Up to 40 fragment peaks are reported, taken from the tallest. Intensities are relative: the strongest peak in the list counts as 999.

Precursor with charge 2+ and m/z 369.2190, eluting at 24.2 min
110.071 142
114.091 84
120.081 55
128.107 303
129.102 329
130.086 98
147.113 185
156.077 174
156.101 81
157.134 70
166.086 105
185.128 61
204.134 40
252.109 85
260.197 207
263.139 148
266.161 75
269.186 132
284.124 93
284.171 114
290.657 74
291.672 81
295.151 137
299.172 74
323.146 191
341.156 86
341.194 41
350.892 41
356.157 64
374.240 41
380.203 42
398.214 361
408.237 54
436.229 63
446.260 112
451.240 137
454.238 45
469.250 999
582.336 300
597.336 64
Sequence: (ac)-LIAGGHK, 0.85; something unlisted, 0.15
PTMs: acetylation on the N-terminus
Chemical formula: C33H56N10O9
Precursor error: +0.4 ppm
Explained intensity: 67%
Measured neutral mass: 736.423 Da
Residues the ladder does not order: none
Fragment ions:
110.071 142 Imm-H
114.091 84 ?
120.081 55 ?
128.107 303 a1+
129.102 329 y1-H2O+
130.086 98 y1-NH3+
147.113 185 y1+
156.077 174 ?
156.101 81 b1+
157.134 70 int(IA-CO)
166.086 105 ?
185.128 61 int(IA)
204.134 40 ?
252.109 85 int(GGH)
260.197 207 ?
263.139 148 ?
266.161 75 y2-H2O+
269.186 132 b2+
284.124 93 ?
284.171 114 y2+
290.657 74 ?
291.672 81 y6++
295.151 137 ?
299.172 74 int(IAGG)
323.146 191 int(AGGH)
341.156 86 ?
341.194 41 y3+
350.892 41 ?
356.157 64 ?
374.240 41 ?
380.203 42 y4-H2O+
398.214 361 y4+
408.237 54 ?
436.229 63 ?
446.260 112 ?
451.240 137 ?
454.238 45 ?
469.250 999 y5+
582.336 300 y6+
597.336 64 ?

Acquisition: Conditions of this sample: run type: standard; material: synthetic tryptic peptide pool. Fragmentation: HCD; instrument: Orbitrap Fusion ETD. Source: synthetic peptides.